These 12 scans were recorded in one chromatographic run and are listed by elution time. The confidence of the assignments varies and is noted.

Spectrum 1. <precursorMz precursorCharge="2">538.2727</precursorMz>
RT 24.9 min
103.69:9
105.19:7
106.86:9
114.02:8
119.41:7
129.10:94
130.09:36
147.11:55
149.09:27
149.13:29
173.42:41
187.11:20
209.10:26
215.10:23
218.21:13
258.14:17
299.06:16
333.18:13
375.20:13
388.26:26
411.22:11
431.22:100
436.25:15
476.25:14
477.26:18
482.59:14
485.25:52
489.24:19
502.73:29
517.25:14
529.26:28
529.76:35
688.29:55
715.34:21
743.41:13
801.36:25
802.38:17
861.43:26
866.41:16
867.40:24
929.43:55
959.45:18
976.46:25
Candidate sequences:
* VDSDRDLQK | moderate, 80%
* other | very weak, 20%
Marked peaks:
m/z 147.11: y1 +K
m/z 388.26: y3 +LQ
m/z 861.43: y7
m/z 431.22: y7++
m/z 976.46: y8 +D
m/z 215.10: b2 +VD
m/z 688.29: b6
m/z 801.36: b7 +L
m/z 929.43: b8 +Q
m/z 129.10: y1-H2O
m/z 130.09: y1-NH3
m/z 258.14: y2-NH3
m/z 959.45: y8-NH3
m/z 187.11: a2
m/z 529.26: precursor-H2O++
m/z 529.76: precursor-NH3++

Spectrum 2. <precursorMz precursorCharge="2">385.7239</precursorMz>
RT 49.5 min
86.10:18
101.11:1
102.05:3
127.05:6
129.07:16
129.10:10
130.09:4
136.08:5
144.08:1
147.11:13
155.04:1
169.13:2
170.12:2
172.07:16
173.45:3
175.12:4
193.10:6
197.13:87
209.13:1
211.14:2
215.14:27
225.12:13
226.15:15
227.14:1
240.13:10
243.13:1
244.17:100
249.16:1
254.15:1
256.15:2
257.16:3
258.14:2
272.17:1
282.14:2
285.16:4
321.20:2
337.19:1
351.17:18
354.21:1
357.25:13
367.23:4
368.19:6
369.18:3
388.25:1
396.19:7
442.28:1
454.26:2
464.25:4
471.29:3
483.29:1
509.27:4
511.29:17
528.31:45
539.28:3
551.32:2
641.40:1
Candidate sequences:
* EIGNIPK | very strong, 98%
Mass error: -0.2 ppm; Backbone bonds with an ion: 6 of 6; From protein: Iron-only hydrogenase maturation rSAM protein HydG (hydG, C0D3S4); Species: [Clostridium] asparagiforme
Marked peaks:
m/z 147.11: y1 +K
m/z 244.17: y2 +P
m/z 357.25: y3 +I
m/z 471.29: y4 +N
m/z 528.31: y5 +G
m/z 641.40: y6 +I
m/z 321.20: y6++
m/z 243.13: b2 +EI
m/z 129.10: y1-H2O
m/z 130.09: y1-NH3
m/z 226.15: y2-H2O
m/z 227.14: y2-NH3
m/z 454.26: y4-NH3
m/z 511.29: y5-NH3
m/z 256.15: y5-NH3++
m/z 225.12: b2-H2O
m/z 282.14: b3-H2O
m/z 396.19: b4-H2O
m/z 509.27: b5-H2O
m/z 102.05: a1
m/z 215.14: a2
m/z 144.08: internal GN-CO
m/z 172.07: internal GN
m/z 211.14: internal IP
m/z 285.16: internal IGN
m/z 86.10: imm(L/I)
m/z 101.11: imm(K)

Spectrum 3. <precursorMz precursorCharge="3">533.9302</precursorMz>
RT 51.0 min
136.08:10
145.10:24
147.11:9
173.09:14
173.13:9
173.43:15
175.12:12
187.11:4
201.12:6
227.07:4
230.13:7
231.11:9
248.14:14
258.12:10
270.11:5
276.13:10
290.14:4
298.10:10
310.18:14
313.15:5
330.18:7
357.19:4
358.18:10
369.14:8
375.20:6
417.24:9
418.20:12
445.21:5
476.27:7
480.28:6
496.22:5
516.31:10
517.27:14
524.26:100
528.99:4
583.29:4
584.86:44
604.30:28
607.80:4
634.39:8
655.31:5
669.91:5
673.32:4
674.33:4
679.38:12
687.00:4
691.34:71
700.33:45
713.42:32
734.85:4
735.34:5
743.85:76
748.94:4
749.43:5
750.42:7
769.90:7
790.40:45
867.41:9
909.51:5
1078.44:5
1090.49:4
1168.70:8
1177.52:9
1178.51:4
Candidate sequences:
* LSGQNREDGYAVYK | strong, 85%
* other | very weak, 15%
Mass error: -0.1 ppm; Backbone bonds with an ion: 6 of 13; From protein: AAA family ATPase (WMQ36_12870, A0ABV1D809); Species: Enterocloster hominis
Marked peaks:
m/z 147.11: y1 +K
m/z 310.18: y2 +Y
m/z 480.28: y4 +AV
m/z 607.80: y10++
m/z 700.33: y12++ +GQ
m/z 743.85: y13++ +S
m/z 201.12: b2 +LS
m/z 691.34: y12-H2O++
m/z 734.85: y13-H2O++
m/z 735.34: y13-NH3++
m/z 173.13: a2
m/z 136.08: imm(Y)

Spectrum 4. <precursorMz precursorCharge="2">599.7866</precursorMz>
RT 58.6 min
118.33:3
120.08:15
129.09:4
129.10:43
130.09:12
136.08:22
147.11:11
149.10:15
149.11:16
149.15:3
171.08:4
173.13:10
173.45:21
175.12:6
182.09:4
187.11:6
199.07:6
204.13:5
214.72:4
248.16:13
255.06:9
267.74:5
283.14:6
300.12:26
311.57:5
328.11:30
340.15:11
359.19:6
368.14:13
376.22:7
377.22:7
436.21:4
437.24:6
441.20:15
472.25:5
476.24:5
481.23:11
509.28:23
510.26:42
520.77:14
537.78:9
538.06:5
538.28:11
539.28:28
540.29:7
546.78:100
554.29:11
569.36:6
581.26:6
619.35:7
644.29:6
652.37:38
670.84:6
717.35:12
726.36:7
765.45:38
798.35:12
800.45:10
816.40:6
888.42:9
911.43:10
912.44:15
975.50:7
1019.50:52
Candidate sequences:
* (+42.01)-M(+15.99)DEILYQTK | strong, 95%
Mass error: -0.1 ppm; Backbone bonds with an ion: 6 of 8; From protein: DUF4177 domain-containing protein (CLOSTASPAR_00906, C0CVA5); Species: [Clostridium] asparagiforme
Marked peaks:
m/z 147.11: y1 +K
m/z 248.16: y2 +T
m/z 376.22: y3 +Q
m/z 539.28: y4 +Y
m/z 652.37: y5 +L
m/z 765.45: y6 +I
m/z 129.10: y1-H2O
m/z 130.09: y1-NH3
m/z 359.19: y3-NH3
m/z 136.08: imm(Y)

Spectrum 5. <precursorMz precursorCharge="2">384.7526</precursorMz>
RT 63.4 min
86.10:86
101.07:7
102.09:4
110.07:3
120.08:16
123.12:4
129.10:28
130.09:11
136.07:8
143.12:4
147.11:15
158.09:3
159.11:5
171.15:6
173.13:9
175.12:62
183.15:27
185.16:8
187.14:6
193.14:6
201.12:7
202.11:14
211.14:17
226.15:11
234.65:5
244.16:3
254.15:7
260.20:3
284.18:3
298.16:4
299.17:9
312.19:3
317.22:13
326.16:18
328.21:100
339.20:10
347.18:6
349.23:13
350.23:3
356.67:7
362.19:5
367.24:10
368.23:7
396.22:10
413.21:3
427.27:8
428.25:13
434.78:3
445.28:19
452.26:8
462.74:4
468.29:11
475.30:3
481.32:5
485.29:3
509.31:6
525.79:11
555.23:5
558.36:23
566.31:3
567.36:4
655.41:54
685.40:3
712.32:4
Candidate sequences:
* IPIQGLK | strong, 95%
Mass error: +0.2 ppm; Backbone bonds with an ion: 6 of 6; From protein: Glycine--tRNA ligase (glyQS, A0A3E2VQ31); Species: Enterocloster citroniae
Marked peaks:
m/z 147.11: y1 +K
m/z 260.20: y2 +L
m/z 317.22: y3 +G
m/z 445.28: y4 +Q
m/z 558.36: y5 +I
m/z 655.41: y6 +P
m/z 328.21: y6++
m/z 211.14: b2 +IP
m/z 509.31: b5 +IQG
m/z 129.10: y1-H2O
m/z 130.09: y1-NH3
m/z 427.27: y4-H2O
m/z 428.25: y4-NH3
m/z 183.15: a2
m/z 481.32: a5
m/z 299.17: internal IQG
m/z 339.20: internal PIQ
m/z 396.22: internal PIQG
m/z 86.10: imm(L/I)
m/z 101.07: imm(Q)

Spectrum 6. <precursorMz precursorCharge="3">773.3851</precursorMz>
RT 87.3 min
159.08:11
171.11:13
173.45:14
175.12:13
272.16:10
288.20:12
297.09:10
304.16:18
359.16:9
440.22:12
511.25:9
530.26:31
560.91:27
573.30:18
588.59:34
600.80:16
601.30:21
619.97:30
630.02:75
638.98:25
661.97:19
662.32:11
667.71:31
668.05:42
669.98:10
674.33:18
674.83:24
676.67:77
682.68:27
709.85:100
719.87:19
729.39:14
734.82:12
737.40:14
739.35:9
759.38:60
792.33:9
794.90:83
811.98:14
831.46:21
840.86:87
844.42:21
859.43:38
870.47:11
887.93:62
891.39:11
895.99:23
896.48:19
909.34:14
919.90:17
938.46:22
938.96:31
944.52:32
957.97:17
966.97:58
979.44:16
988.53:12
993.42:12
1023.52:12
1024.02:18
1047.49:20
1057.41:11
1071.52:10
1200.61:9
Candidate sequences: unknown

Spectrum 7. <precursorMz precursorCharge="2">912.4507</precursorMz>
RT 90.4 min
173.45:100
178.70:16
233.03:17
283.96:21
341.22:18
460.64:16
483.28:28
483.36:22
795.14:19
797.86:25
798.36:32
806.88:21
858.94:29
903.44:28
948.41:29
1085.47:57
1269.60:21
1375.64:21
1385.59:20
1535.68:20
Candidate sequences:
* LVQVDAIHC[+58.0055]DLESAPR | strong, 90%
Marked peaks:
m/z 948.41: y8
m/z 1085.47: y9 +H
m/z 1269.60: y11 +AI
m/z 341.22: b3 +LVQ
m/z 797.86: y14-NH3++
m/z 1535.68: b14-NH3
m/z 903.44: precursor-H2O++
m/z 798.36: y14-NH3++ isotope

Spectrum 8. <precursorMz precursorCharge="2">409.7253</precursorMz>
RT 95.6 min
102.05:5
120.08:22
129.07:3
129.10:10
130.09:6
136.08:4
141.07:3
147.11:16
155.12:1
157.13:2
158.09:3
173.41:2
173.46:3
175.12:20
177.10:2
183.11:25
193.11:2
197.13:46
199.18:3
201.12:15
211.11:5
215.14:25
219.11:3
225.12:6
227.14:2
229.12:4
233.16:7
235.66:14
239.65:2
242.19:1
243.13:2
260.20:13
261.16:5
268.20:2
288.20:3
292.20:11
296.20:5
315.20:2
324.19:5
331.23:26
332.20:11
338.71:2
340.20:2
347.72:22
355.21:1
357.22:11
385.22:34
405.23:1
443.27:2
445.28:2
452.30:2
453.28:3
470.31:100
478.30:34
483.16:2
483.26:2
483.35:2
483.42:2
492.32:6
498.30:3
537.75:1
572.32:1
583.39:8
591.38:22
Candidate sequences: not identified

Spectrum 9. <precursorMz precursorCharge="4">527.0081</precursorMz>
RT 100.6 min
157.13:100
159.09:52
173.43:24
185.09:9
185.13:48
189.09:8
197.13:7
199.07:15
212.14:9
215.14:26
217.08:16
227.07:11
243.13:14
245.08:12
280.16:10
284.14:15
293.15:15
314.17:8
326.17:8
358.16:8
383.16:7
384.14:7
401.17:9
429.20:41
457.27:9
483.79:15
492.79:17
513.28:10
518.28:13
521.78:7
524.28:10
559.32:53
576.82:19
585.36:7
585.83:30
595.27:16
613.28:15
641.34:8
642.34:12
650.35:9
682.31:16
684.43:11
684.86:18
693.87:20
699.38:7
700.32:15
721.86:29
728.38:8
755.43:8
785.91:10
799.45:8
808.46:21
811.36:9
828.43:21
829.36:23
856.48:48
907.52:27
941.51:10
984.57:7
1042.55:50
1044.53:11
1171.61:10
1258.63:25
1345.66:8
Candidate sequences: unidentified

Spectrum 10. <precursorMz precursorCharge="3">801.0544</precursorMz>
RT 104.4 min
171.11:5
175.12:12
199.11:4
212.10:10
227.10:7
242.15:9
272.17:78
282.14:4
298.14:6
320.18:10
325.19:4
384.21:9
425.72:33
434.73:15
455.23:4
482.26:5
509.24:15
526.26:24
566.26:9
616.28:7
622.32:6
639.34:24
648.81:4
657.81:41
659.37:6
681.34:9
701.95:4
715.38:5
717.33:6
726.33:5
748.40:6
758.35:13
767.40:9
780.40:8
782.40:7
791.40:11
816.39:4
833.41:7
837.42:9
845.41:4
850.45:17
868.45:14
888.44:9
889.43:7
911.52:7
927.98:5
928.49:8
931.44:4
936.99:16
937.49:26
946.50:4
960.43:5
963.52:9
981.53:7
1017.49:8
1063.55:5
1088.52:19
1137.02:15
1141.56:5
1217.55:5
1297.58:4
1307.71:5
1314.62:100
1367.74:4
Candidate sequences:
* (+42.01)-M(+15.99)NASVAIQTLPEAENDEELIR | strong, 85%
* other | very weak, 15%
Mass error: -2.7 ppm; Backbone bonds with an ion: 7 of 20; From protein: Thiamine-binding protein (ABID13_002638, A0A3E2VE75); Species: Enterocloster citroniae
Marked peaks:
m/z 175.12: y1 +R
m/z 659.37: y5
m/z 888.44: y7 +ND
m/z 1017.49: y8 +E
m/z 1088.52: y9 +A
m/z 1217.55: y10 +E
m/z 1314.62: y11 +P
m/z 657.81: y11++
m/z 1297.58: y11-NH3
m/z 648.81: y11-H2O++
m/z 298.14: internal PEA

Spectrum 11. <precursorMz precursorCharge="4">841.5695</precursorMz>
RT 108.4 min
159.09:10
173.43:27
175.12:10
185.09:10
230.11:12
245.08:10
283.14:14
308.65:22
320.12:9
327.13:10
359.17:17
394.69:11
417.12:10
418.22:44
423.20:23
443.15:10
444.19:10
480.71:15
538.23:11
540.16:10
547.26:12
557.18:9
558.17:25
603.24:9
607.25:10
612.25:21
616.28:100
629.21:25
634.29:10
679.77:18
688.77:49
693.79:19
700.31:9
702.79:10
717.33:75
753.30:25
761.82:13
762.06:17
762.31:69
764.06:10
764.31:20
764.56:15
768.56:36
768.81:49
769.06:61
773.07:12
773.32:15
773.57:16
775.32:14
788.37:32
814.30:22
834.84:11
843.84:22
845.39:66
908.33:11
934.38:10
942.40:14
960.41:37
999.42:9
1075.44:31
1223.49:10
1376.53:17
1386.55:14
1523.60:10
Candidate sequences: unknown

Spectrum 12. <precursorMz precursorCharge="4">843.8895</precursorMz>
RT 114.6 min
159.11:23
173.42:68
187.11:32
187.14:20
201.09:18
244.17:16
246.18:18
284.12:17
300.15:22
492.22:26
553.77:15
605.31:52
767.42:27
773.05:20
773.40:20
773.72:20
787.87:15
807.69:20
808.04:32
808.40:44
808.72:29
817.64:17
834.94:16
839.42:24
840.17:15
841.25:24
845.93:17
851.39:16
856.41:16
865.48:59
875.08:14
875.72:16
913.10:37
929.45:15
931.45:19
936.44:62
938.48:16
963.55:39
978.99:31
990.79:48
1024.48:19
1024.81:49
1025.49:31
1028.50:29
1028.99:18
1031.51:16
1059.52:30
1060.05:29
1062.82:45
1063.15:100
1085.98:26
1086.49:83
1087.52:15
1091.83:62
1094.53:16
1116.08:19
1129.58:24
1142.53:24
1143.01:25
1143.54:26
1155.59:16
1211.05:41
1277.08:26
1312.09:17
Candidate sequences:
* VSDTYALAMHIDTDESNAAGC[+58.0055]GREVYGEIVK | moderate, 80%
* other | very weak, 20%
Marked peaks:
m/z 246.18: y2 +VK
m/z 1085.98: y20++
m/z 1142.53: y21++ +I
m/z 1211.05: y22++ +H
m/z 807.69: y22+++
m/z 851.39: y23+++ +M
m/z 1312.09: y24++ +A
m/z 936.44: y26+++ +AL
m/z 990.79: y27+++ +Y
m/z 1024.48: y28+++ +T
m/z 1062.82: y29+++ +D
m/z 1091.83: y30+++ +S
m/z 187.11: b2 +VS
m/z 284.12: b3-H2O
m/z 159.11: a2
m/z 300.15: internal GEI
m/z 1024.81: y28+++ isotope
m/z 1063.15: y29+++ isotope

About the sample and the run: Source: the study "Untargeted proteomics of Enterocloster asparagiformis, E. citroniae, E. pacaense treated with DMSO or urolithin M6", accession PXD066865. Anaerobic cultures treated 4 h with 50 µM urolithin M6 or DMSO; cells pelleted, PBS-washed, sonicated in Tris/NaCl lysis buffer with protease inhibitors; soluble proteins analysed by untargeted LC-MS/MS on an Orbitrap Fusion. Sample details: material: cell lysate; treatment: vehicle (DMSO); time: 4 h. Enzyme used for proteolysis: trypsin. What were the spectra measured on? Orbitrap Fusion.